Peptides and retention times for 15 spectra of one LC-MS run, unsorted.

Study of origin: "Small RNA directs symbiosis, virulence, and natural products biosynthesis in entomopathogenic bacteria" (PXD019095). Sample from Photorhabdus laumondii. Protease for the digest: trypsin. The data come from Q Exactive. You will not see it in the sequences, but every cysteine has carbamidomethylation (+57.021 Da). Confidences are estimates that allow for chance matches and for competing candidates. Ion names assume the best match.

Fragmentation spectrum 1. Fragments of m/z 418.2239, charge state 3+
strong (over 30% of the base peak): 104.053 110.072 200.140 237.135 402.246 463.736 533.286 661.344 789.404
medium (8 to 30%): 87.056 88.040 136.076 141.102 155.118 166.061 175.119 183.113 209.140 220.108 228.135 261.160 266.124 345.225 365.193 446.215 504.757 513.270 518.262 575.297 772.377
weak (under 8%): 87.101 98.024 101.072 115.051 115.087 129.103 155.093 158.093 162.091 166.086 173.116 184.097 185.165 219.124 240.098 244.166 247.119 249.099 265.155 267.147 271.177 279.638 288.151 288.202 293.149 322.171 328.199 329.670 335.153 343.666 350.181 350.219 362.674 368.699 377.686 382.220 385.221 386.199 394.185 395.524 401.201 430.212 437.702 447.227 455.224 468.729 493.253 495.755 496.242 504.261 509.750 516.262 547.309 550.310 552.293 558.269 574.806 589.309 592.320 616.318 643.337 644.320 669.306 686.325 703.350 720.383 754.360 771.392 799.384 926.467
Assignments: 87.056 a1 | 101.072 immonium Q | 104.053 immonium M | 110.072 immonium H | 115.051 internal GG | 158.093 y1-NH3 | 173.116 y3^2 | 175.119 y1 | 200.140 a2 | 209.140 internal VH-CO | 228.135 b2 | 237.135 internal VH | 266.124 internal HQ | 267.147 y5^2 | 271.177 y2-NH3 | 288.151 b5-NH3^2 | 288.202 y2 | 328.199 y3-NH3 | 345.225 y3 | 350.219 internal IVH | 365.193 internal VHQ | 385.221 y4-NH3 | 394.185 internal HQQ | 402.246 y4 | 446.215 b8-NH3^2 | 455.224 y8-NH3^2 | 463.736 y8^2 | 493.253 internal VHQQ | 504.757 y9-NH3^2 | 513.270 y9^2 | 516.262 y5-NH3 | 533.286 y5 | 575.297 b5-NH3 | 592.320 b5 | 644.320 y6-NH3 | 661.344 y6 | 703.350 b6-NH3 | 720.383 b6 | 772.377 y7-NH3 | 789.404 y7 | 926.467 y8
Call: NIVHQQMGGLR [firm, 99%]
Recorded at 19.6 min

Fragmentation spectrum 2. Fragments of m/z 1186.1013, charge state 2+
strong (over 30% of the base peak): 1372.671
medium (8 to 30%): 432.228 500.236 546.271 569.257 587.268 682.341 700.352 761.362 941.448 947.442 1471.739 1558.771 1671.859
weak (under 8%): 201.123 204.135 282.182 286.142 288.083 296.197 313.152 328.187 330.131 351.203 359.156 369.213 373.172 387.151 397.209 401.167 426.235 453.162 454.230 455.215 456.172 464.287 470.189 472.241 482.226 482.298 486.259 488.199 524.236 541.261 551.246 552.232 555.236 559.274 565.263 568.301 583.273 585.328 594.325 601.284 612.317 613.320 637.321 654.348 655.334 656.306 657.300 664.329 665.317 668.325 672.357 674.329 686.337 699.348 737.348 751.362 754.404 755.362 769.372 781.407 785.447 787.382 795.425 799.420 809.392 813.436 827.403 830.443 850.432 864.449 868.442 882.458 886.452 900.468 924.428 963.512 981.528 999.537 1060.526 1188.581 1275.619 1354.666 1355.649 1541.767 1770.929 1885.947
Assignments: 201.123 b2 | 204.135 y2 | 286.142 internal IGD | 288.083 internal GDD | 296.197 b3-H2O | 313.152 internal PSQ | 328.187 internal DVI | 330.131 internal DDV | 373.172 internal SIGD | 387.151 internal GDDV | 401.167 internal IGDD | 426.235 internal PSQI | 432.228 y4 | 486.259 b5 | 546.271 y5 | 583.273 b6-H2O | 601.284 b6 | 612.317 internal PSQIW | 657.300 y6-NH3 | 672.357 a7 | 674.329 y6 | 682.341 b7-H2O | 699.348 internal PSQIWS | 700.352 b7 | 761.362 y7 | 785.447 a8 | 795.425 b8-H2O | 813.436 b8 | 882.458 b9-H2O | 900.468 b9 | 947.442 y8 | 981.528 b10-H2O | 999.537 b10 | 1060.526 y9 | 1188.581 y10 | 1275.619 y11 | 1354.666 y12-H2O | 1355.649 y12-NH3 | 1372.671 y12 | 1471.739 y13 | 1558.771 y14 | 1671.859 y15 | 1770.929 y16 | 1885.947 y17
Call: LSIGDDVISVPSQIWSQNPMGK [firm, 99%]
Recorded at 69.8 min

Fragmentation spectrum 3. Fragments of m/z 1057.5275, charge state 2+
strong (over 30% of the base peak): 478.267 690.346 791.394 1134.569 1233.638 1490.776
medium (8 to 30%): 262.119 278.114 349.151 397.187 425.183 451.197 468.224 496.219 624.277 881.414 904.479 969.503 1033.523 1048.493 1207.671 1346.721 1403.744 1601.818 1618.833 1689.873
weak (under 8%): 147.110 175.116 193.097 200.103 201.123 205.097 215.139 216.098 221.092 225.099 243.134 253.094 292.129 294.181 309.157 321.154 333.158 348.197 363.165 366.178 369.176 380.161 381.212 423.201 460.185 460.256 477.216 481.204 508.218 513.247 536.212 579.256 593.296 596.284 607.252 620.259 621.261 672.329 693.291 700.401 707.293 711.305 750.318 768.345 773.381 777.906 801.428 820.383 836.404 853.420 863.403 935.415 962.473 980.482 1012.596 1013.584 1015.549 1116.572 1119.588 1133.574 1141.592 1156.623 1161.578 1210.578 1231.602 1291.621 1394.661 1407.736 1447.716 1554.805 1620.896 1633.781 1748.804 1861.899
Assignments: 193.097 internal GY-CO | 200.103 internal AQ | 201.123 internal VT | 205.097 b2 | 215.139 internal IT | 216.098 internal QS | 221.092 internal GY | 243.134 internal EI | 262.119 b3 | 278.114 internal GGY | 292.129 internal GYA | 294.181 y2 | 349.151 internal GGYA | 363.165 internal YAQ | 381.212 y3 | 397.187 a4 | 425.183 b4 | 460.256 y4-H2O | 468.224 a5 | 478.267 y4 | 496.219 b5 | 593.296 y5 | 596.284 a6 | 607.252 b6-NH3 | 624.277 b6 | 690.346 y6 | 711.305 b7 | 750.318 b8-H2O | 773.381 y7-H2O | 791.394 y7 | 853.420 a9 | 863.403 b9-H2O | 881.414 b9 | 904.479 y8 | 962.473 b10-H2O | 980.482 b10 | 1033.523 y9 | 1134.569 y10 | 1210.578 b12 | 1233.638 y11 | 1346.721 y12 | 1403.744 y13 | 1490.776 y14 | 1601.818 y15-NH3 | 1618.833 y15 | 1689.873 y16
Call: FGGYAQSGLVTEITPDPSFK [firm, 99%]
Recorded at 56.2 min

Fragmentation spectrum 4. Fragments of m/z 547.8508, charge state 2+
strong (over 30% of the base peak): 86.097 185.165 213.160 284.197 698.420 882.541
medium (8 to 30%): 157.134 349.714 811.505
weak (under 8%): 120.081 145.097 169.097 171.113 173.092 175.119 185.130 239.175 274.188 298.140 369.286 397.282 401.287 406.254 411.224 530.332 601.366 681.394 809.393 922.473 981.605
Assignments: 86.097 immonium L/I | 157.134 internal AI-CO | 169.097 internal PA | 171.113 internal VA | 175.119 y1 | 185.130 internal AI | 185.165 a2 | 213.160 b2 | 284.197 b3 | 298.140 internal PAE | 349.714 y6^2 | 369.286 a4 | 397.282 b4 | 401.287 y3 | 406.254 y7^2 | 411.224 internal IPAE | 530.332 y4 | 601.366 y5 | 681.394 y6-NH3 | 698.420 y6 | 811.505 y7 | 882.541 y8 | 981.605 y9
Call: LVAIPAEILR [firm, 99%]
Recorded at 55.3 min

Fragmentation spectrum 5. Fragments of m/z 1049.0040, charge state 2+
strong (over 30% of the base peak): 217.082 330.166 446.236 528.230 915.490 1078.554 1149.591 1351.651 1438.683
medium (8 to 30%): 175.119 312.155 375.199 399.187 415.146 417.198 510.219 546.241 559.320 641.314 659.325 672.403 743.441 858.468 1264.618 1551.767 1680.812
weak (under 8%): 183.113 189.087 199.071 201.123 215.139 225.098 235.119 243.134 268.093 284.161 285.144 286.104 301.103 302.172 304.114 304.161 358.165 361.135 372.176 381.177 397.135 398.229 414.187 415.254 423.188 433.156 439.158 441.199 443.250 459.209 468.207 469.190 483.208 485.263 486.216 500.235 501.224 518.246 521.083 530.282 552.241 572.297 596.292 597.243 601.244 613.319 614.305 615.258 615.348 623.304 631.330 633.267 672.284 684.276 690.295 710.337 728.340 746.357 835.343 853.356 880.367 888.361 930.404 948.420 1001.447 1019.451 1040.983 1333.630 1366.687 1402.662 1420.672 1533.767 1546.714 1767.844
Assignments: 175.119 y1 | 183.113 internal LS-H2O | 189.087 a2 | 199.071 b2-H2O | 201.123 internal LS | 215.139 internal EL-CO | 217.082 b2 | 243.134 internal EL | 302.172 a3 | 304.161 y2 | 312.155 b3-H2O | 330.166 b3 | 361.135 internal SSDA | 375.199 y3 | 399.187 b4-H2O | 417.198 b4 | 443.250 internal LSEI | 446.236 y4 | 459.209 internal ELSE | 518.246 a5 | 528.230 b5-H2O | 546.241 b5 | 559.320 y5 | 631.330 a6 | 641.314 b6-H2O | 659.325 b6 | 672.403 y6 | 728.340 b7-H2O | 743.441 y7 | 746.357 b7 | 858.468 y8 | 915.490 y9 | 930.404 b9-H2O | 948.420 b9 | 1001.447 b10-H2O | 1019.451 b10 | 1078.554 y10 | 1149.591 y11 | 1264.618 y12 | 1333.630 y13-H2O | 1351.651 y13 | 1420.672 y14-H2O | 1438.683 y14 | 1533.767 y15-H2O | 1551.767 y15 | 1680.812 y16 | 1767.844 y17
Call: SELSEISSDAYGDAIIAAER [firm, 99%]
Recorded at 57.1 min

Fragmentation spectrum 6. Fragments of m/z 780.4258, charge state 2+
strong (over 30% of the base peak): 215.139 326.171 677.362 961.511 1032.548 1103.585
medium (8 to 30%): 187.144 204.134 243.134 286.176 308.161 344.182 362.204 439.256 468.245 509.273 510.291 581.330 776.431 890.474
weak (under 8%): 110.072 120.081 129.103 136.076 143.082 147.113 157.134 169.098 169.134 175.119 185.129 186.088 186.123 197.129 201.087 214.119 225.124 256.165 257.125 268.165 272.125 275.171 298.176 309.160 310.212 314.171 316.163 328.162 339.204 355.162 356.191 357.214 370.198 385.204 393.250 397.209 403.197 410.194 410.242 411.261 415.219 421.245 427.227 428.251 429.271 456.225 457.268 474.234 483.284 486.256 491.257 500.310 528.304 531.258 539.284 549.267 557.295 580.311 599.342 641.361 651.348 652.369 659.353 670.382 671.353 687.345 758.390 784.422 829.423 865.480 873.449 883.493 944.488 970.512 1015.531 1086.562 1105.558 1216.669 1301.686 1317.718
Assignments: 120.081 immonium F | 129.103 y1-H2O | 143.082 internal AA | 147.113 y1 | 157.134 internal IA-CO | 169.098 internal PA | 169.134 internal VP-CO | 185.129 internal IA | 186.088 internal AN | 186.123 y2-H2O | 197.129 internal VP | 204.134 y2 | 214.119 internal NV | 215.139 a2 | 225.124 b2-H2O | 243.134 b2 | 256.165 internal IAA | 257.125 internal AAN | 268.165 internal VPA | 275.171 y3 | 286.176 internal TIA | 316.163 internal PAF | 326.171 b3-H2O | 328.162 internal AAAN | 344.182 b3 | 356.191 internal AANV | 357.214 internal TIAA | 362.204 y4 | 403.197 internal PAFS | 429.271 a4 | 439.256 b4-H2O | 457.268 b4 | 474.234 internal PAFSA | 491.257 y5-H2O | 500.310 a5 | 509.273 y5 | 510.291 b5-H2O | 528.304 b5 | 531.258 internal PAFSAG | 580.311 y6 | 581.330 b6-H2O | 599.342 b6 | 652.369 b7-H2O | 670.382 b7 | 677.362 y7 | 776.431 y8 | 784.422 b8 | 865.480 b9-H2O | 873.449 y9-NH3 | 883.493 b9 | 890.474 y9 | 944.488 y10-NH3 | 961.511 y10 | 1015.531 y11-NH3 | 1032.548 y11 | 1086.562 y12-NH3 | 1103.585 y12 | 1216.669 y13 | 1317.718 y14
Call: EITIAAANVPAFSAGK [firm, 99%]
Recorded at 47.9 min

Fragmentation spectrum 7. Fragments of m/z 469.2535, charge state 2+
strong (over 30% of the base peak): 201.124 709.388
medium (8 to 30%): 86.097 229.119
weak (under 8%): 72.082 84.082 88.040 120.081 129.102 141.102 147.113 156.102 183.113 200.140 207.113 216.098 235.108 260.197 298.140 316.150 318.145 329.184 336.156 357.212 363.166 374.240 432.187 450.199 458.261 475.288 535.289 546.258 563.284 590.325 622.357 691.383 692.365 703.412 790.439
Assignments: 84.082 immonium K-NH3 | 86.097 immonium L/I | 88.040 a1 | 120.081 immonium F | 129.102 y1-H2O | 147.113 y1 | 201.124 a2 | 207.113 internal SF-CO | 216.098 internal TN | 229.119 b2 | 235.108 internal SF | 260.197 y2 | 298.140 b3-H2O | 316.150 b3 | 318.145 internal SFT-H2O | 329.184 internal TNL | 336.156 internal SFT | 357.212 y3-NH3 | 363.166 internal FTN | 374.240 y3 | 450.199 internal SFTN | 458.261 y4-NH3 | 475.288 y4 | 546.258 b5-H2O | 622.357 y5 | 691.383 y6-H2O | 692.365 y6-NH3 | 709.388 y6
Call: DISFTNLK [firm, 99%]
Recorded at 38.5 min

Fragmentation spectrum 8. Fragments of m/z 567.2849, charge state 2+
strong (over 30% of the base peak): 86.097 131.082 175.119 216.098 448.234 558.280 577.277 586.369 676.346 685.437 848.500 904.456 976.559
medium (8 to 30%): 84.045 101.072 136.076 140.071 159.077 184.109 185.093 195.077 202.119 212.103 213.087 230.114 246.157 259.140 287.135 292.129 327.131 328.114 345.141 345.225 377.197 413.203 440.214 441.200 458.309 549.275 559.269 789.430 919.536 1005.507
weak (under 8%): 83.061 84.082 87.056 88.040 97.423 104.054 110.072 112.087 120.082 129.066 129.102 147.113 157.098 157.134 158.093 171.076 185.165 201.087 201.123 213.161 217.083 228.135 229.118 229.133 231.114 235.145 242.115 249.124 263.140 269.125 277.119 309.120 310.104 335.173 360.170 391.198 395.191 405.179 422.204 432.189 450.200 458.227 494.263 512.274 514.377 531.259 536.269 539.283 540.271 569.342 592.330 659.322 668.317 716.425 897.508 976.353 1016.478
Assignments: 84.045 immonium E-H2O | 86.097 immonium L/I | 88.040 immonium D | 101.072 a1 | 104.054 immonium M | 112.087 immonium R-NH3 | 158.093 y1-NH3 | 175.119 y1 | 185.165 internal LV-CO | 201.087 internal EA | 201.123 internal DL-CO | 202.119 a2 | 212.103 b2-H2O | 213.087 b2-NH3 | 213.161 internal LV | 217.083 internal TD | 229.118 internal DL | 229.133 y2-NH3 | 230.114 b2 | 231.114 b2+i | 246.157 y2 | 327.131 b3-H2O | 328.114 b3-NH3 | 345.141 b3 | 360.170 y3-NH3 | 377.197 y3 | 440.214 b4-H2O | 441.200 b4-NH3 | 448.234 y4 | 458.227 b4 | 539.283 b5-H2O | 540.271 b5-NH3 | 558.280 precursor-H2O^2 | 559.269 y5-H2O | 577.277 y5 | 659.322 y6-NH3 | 676.346 y6 | 789.430 y7 | 904.456 y8 | 1005.507 y9
Call: QTDLVEAMAR [firm, 99%]
Probably co-isolated: SAGAYVQIVAR (2+, m/z 567.82): 159.077 b2 | 216.098 b3 | 287.135 b4 | 345.225 y3 | 450.200 b5 | 458.309 y4 | 549.275 b6 | 586.369 y5 | 685.437 y6 | 848.500 y7 | 919.536 y8 | 976.559 y9
Recorded at 32.2 min

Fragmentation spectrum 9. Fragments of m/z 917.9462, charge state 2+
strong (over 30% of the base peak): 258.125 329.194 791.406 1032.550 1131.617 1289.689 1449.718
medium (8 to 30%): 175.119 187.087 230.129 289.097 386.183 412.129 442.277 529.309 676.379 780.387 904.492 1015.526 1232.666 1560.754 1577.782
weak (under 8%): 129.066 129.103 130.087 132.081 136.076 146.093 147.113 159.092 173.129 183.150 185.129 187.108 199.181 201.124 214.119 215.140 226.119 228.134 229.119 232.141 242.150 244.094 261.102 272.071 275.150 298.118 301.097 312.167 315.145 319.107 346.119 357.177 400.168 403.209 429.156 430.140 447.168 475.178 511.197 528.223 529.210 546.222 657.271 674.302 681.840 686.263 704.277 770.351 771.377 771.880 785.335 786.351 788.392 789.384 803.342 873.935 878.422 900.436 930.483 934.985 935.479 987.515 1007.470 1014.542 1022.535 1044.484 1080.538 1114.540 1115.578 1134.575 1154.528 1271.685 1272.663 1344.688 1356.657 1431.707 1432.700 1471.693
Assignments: 159.092 immonium W | 173.129 internal TV-CO | 175.119 y1 | 201.124 internal TV | 228.134 internal VQ | 229.119 internal LD | 230.129 a2 | 232.141 y2 | 242.150 internal QL | 258.125 b2 | 261.102 internal QC-CO | 289.097 internal QC | 301.097 internal CGT-H2O | 312.167 y3-NH3 | 315.145 internal WQ | 319.107 internal CGT | 329.194 y3 | 346.119 internal QCG | 357.177 internal QLD | 386.183 b3 | 442.277 y4 | 447.168 internal QCGT | 475.178 internal WQC | 529.309 y5 | 676.379 y6 | 704.277 b6 | 780.387 y14-H2O^2 | 785.335 b7-H2O | 786.351 b7-H2O+i | 791.406 y7 | 904.492 y8 | 1014.542 y9-H2O | 1015.526 y9-NH3 | 1032.550 y9 | 1131.617 y10 | 1232.666 y11 | 1271.685 y12-H2O | 1272.663 y12-NH3 | 1289.689 y12 | 1431.707 y13-H2O | 1432.700 y13-NH3 | 1449.718 y13 | 1560.754 y14-NH3 | 1577.782 y14
Call: AWQCGTVQLDFSLPGR [firm, 99%]
Recorded at 59.8 min

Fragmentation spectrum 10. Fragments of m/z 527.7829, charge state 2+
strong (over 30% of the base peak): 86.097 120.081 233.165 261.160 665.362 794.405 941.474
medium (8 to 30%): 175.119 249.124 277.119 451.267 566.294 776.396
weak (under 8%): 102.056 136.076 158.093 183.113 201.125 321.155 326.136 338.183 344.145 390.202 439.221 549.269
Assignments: 86.097 immonium L/I | 102.056 immonium E | 120.081 immonium F | 136.076 immonium Y | 158.093 y1-NH3 | 175.119 y1 | 233.165 a2 | 249.124 internal FE-CO | 261.160 b2 | 277.119 internal FE | 321.155 y2-NH3 | 326.136 internal EVD-H2O | 338.183 y2 | 344.145 internal EVD | 390.202 b3 | 451.267 y3 | 549.269 y4-NH3 | 566.294 y4 | 665.362 y5 | 776.396 y6-H2O | 794.405 y6 | 941.474 y7
Call: LFEVDLYR [firm, 99%]
Recorded at 48.9 min

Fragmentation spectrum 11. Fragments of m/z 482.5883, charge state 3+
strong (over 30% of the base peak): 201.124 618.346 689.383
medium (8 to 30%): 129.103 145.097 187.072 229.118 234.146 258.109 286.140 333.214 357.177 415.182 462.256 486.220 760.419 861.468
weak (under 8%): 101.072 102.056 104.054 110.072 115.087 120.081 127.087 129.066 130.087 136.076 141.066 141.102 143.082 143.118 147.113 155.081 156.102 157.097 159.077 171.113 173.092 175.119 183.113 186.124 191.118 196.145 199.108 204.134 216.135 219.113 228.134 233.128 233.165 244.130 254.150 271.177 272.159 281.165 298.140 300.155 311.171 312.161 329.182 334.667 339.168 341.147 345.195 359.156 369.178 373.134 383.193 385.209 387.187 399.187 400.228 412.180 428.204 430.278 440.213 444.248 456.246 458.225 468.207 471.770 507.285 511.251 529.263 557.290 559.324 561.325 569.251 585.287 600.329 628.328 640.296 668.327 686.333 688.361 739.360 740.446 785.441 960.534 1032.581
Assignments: 101.072 internal AG-CO | 102.056 immonium E | 115.087 internal AA-CO | 129.066 internal AG | 129.103 y1-H2O | 130.087 y1-NH3 | 143.082 internal AA | 143.118 internal AV-CO | 145.097 internal TA-CO | 147.113 y1 | 155.081 internal TA-H2O | 157.097 internal GV | 159.077 internal AD-CO | 171.113 internal AV | 173.092 internal TA | 187.072 internal AD | 201.124 a2 | 216.135 y2-H2O | 228.134 internal AGV | 229.118 b2 | 234.146 y2 | 244.130 internal TAA | 258.109 internal ADA | 272.159 a3 | 281.165 y5^2 | 286.140 internal DAV | 300.155 b3 | 333.214 y3 | 345.195 y7^2 | 357.177 internal ADAV | 385.209 internal GVEV | 387.187 a4 | 415.182 b4 | 444.248 y4-H2O | 458.225 a5 | 462.256 y4 | 468.207 b5-H2O | 471.770 y10-H2O^2 | 486.220 b5 | 507.285 y11-H2O^2 | 557.290 a6 | 561.325 y5 | 585.287 b6 | 618.346 y6 | 668.327 b7-H2O | 686.333 b7 | 689.383 y7 | 739.360 b8-H2O | 760.419 y8 | 861.468 y9 | 960.534 y10
Call: DIADAVTAAGVEVSK [firm, 99%]
Recorded at 44.8 min

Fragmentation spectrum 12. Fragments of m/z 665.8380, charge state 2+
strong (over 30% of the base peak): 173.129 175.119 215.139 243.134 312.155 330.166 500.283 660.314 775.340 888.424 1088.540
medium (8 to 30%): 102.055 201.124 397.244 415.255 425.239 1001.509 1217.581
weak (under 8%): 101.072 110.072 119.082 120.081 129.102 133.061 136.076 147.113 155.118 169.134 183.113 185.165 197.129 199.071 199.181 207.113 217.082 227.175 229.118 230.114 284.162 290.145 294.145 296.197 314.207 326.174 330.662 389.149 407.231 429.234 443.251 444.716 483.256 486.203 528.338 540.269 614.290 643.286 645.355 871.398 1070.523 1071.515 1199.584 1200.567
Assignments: 102.055 immonium E | 173.129 internal SI-CO | 175.119 y1 | 183.113 internal SI-H2O | 199.071 internal ES-H2O | 199.181 internal IL-CO | 201.124 internal SI | 215.139 a2 | 217.082 internal ES | 227.175 internal IL | 229.118 internal LD | 243.134 b2 | 290.145 y2 | 296.197 internal SIL-H2O | 312.155 b3-H2O | 314.207 internal SIL | 326.174 internal PLD | 330.166 b3 | 330.662 y5^2 | 389.149 internal LDC | 415.255 a4 | 425.239 b4-H2O | 429.234 internal SILD | 443.251 b4 | 444.716 y7^2 | 483.256 y4-NH3 | 486.203 internal LDCP | 500.283 y4 | 643.286 y5-NH3 | 660.314 y5 | 775.340 y6 | 871.398 y7-NH3 | 888.424 y7 | 1001.509 y8 | 1070.523 y9-H2O | 1071.515 y9-NH3 | 1088.540 y9 | 1200.567 y10-NH3 | 1217.581 y10
Call: LESILDCPLDR [firm, 99%]
Recorded at 45.1 min

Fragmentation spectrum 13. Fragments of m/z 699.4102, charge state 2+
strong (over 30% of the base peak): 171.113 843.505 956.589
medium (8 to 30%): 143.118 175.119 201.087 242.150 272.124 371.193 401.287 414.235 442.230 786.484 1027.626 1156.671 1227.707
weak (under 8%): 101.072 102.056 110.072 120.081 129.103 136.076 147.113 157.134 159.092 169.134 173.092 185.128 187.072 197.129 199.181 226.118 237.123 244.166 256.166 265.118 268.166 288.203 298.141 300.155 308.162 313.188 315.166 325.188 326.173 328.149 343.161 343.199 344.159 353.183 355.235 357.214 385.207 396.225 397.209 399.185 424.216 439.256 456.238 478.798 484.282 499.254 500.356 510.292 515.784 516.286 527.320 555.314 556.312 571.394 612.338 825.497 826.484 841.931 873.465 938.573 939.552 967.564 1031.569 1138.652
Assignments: 101.072 immonium Q | 102.056 immonium E | 143.118 a2 | 157.134 internal AI-CO | 171.113 b2 | 173.092 internal AE-CO | 175.119 y1 | 185.128 internal AI | 201.087 internal AE | 242.150 b3 | 272.124 internal AEA | 288.203 y2 | 300.155 internal VAE | 343.199 a4 | 344.159 internal GSQA | 353.183 b4-H2O | 371.193 b4 | 385.207 internal AEAI | 401.287 y3 | 414.235 a5 | 424.216 b5-H2O | 442.230 b5 | 478.798 y9^2 | 500.356 y4 | 527.320 a6 | 555.314 b6 | 571.394 y5 | 612.338 b7 | 786.484 y7 | 825.497 y8-H2O | 826.484 y8-NH3 | 843.505 y8 | 938.573 y9-H2O | 956.589 y9 | 1027.626 y10 | 1138.652 y11-H2O | 1156.671 y11 | 1227.707 y12
Call: AVAEAIGSQAVIIR [firm, 99%]
Recorded at 40.1 min

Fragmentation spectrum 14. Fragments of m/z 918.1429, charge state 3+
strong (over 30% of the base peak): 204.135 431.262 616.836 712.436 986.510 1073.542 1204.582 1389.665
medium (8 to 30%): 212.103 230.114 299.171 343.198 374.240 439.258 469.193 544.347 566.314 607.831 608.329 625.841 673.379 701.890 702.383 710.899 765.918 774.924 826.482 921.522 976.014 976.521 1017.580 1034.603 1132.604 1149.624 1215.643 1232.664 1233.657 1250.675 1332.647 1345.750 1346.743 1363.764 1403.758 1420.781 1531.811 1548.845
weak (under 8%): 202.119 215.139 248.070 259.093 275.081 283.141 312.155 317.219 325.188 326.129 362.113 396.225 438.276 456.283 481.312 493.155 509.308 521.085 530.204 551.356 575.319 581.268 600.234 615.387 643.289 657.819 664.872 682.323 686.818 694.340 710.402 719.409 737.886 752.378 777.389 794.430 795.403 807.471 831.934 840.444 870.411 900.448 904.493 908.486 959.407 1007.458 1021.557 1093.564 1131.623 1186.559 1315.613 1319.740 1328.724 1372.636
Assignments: 202.119 a2 | 204.135 y2 | 212.103 b2-H2O | 215.139 internal TL | 230.114 b2 | 248.070 internal SC | 275.081 internal CN | 283.141 internal NPA | 299.171 internal LGQ | 317.219 y3 | 325.188 b3-H2O | 343.198 b3 | 362.113 internal SCN | 374.240 y4 | 396.225 internal NPAI | 431.262 y5 | 438.276 b4-H2O | 439.258 b4-NH3 | 456.283 b4 | 493.155 internal MSCN | 509.308 internal PAIGGI | 544.347 y6 | 551.356 b5-H2O | 566.314 b10-H2O^2 | 575.319 b10^2 | 615.387 y7 | 616.836 b11-H2O^2 | 625.841 b11^2 | 657.819 y13-H2O^2 | 673.379 b12-H2O^2 | 686.818 y14-NH3^2 | 701.890 b13-H2O^2 | 702.383 b13-NH3^2 | 710.899 b13^2 | 712.436 y8 | 765.918 b14-H2O^2 | 774.924 b14^2 | 807.471 b7 | 826.482 y9 | 831.934 b15-NH3^2 | 840.444 b15^2 | 904.493 b8-NH3 | 921.522 b8 | 986.510 y10 | 1017.580 b9-NH3 | 1034.603 b9 | 1073.542 y11 | 1131.623 b10-H2O | 1132.604 b10-NH3 | 1149.624 b10 | 1204.582 y12 | 1232.664 b11-H2O | 1233.657 b11-NH3 | 1250.675 b11 | 1315.613 y13-NH3 | 1332.647 y13 | 1345.750 b12-H2O | 1346.743 b12-NH3 | 1363.764 b12 | 1372.636 y14-NH3 | 1389.665 y14 | 1403.758 b13-NH3 | 1420.781 b13 | 1531.811 b14-NH3 | 1548.845 b14
Call: QTLLLTHNIDTLGQMSCNPAIGGIGK [firm, 99%]
Recorded at 56.9 min

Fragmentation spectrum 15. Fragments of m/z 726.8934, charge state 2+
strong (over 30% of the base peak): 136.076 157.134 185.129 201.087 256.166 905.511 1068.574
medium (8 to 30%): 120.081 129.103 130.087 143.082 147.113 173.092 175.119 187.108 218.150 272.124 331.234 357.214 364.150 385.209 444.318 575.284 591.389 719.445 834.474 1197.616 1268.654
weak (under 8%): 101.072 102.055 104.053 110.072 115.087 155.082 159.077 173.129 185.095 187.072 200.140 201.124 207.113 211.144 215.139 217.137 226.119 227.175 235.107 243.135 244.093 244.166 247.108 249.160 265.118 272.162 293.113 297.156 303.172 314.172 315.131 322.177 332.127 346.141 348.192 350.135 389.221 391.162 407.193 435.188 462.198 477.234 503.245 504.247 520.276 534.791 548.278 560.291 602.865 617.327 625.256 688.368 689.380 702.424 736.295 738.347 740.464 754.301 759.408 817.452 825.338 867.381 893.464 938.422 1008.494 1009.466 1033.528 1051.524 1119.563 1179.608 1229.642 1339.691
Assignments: 101.072 immonium Q | 102.055 immonium E | 115.087 internal AA-CO | 120.081 immonium F | 129.103 y1-H2O | 130.087 y1-NH3 | 136.076 immonium Y | 143.082 internal AA | 147.113 y1 | 157.134 a2 | 159.077 internal AD-CO | 173.092 internal AE-CO | 185.129 b2 | 187.072 internal AD | 200.140 y2-H2O | 201.087 internal AE | 201.124 y2-NH3 | 207.113 internal YA-CO | 218.150 y2 | 227.175 internal IL | 235.107 internal YA | 244.093 internal DQ | 256.166 b3 | 265.118 internal EY-CO | 272.124 internal AAE | 293.113 internal EY | 315.131 internal ADQ | 331.234 y3 | 346.141 internal AEY-H2O | 350.135 internal YAD | 357.214 a4 | 364.150 internal AEY | 385.209 b4 | 389.221 internal QFI | 391.162 internal DQF | 435.188 internal AAEY | 444.318 y4 | 462.198 internal ADQF | 504.247 internal DQFI | 520.276 a5 | 534.791 y9^2 | 548.278 b5 | 591.389 y5 | 702.424 y6-NH3 | 719.445 y6 | 817.452 y7-NH3 | 834.474 y7 | 905.511 y8 | 1009.466 b9 | 1068.574 y9 | 1179.608 y10-H2O | 1197.616 y10 | 1268.654 y11 | 1339.691 y12
Call: LAAEYADQFILAK [firm, 99%]
Recorded at 51.9 min